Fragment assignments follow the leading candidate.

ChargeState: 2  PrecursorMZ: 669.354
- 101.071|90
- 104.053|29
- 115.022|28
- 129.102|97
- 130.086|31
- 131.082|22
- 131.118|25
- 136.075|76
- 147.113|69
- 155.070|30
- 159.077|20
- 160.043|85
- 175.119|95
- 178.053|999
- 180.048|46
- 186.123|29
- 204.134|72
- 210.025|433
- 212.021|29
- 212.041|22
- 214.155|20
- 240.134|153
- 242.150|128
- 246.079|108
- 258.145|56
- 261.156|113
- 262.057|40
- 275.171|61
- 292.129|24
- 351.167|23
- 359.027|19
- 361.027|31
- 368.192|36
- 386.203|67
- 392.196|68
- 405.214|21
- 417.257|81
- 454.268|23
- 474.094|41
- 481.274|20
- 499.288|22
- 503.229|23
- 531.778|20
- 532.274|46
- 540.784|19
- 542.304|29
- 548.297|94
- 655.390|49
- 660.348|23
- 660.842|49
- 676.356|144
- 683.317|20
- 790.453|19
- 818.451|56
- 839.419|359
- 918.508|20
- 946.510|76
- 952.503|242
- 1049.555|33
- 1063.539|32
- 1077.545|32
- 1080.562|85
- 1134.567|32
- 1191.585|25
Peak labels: -
Candidate: unassigned

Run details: Organisms in this study: Leishmania tarentolae and Trypanosoma cruzi cruzi. Protease: trypsin. Mass spectrometer: Q Exactive. Fragmentation method: HCD.